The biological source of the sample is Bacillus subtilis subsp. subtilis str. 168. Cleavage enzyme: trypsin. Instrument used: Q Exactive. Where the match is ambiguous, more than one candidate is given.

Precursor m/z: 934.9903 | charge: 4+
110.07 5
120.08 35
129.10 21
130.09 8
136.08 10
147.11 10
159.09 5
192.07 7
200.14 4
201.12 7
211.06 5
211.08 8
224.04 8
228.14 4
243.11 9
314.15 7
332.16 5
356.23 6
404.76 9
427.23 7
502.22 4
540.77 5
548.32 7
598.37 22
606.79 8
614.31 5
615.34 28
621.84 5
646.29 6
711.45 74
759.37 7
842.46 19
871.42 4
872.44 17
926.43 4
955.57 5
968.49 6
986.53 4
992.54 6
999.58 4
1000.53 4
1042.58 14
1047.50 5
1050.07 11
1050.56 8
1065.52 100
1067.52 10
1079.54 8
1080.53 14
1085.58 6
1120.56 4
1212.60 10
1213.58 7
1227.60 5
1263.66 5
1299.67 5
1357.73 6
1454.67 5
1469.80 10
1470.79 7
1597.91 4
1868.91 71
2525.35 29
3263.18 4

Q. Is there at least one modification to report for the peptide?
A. Yes: oxidation on M17.

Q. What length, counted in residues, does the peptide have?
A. Residue count: 34.

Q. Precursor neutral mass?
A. 3735.932 Da = 4 × (m/z − 1.00728).

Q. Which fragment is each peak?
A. 1065.52 [y9]; 711.45 [b6]; 120.08 [immonium F]; 2525.35 [b24]; 615.34 [y5]; 598.37 [b5]; 129.10 [y1-H2O]; 842.46 [b24(3+)]; 1042.58 [b9]; 1050.07 [b19(2+)]; 1212.60 [y10]; 1469.80 [b13]; 147.11 [y1]; 243.11 [internal AGN]; 404.76 [b7(2+)]; 130.09 [y1-NH3]; 606.79 [y10(2+)]; 548.32 [b10-H2O(2+)]; 427.23 [y7(2+)]; 201.12 [internal TV]; 314.15 [internal AGNA]; 968.49 [y8]; 356.23 [b6(2+)]; 646.29 [internal PFSAEN]; 621.84 [b11(2+)]; 955.57 [b8]; 110.07 [immonium H]; 1454.67 [y13]; 1047.50 [y9-H2O]; 332.16 [internal PFS]; 200.14 [internal NI-CO]; 1597.91 [b14]; 228.14 [internal NI]; 1000.53 [b18(2+)]

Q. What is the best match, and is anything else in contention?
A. RNITILPFSAENIKPGM(ox)TVIAGNAFPDTHPEIEK
Assignment confidence: confident

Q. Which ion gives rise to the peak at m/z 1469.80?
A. m/z 1469.80 is labelled b13, which refers to the first 13 residues (RNITILPFSAENI), charge 1+.

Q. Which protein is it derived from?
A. UDP-N-acetylmuramate--L-alanine ligase (murC, P40778), residues 46 to 79.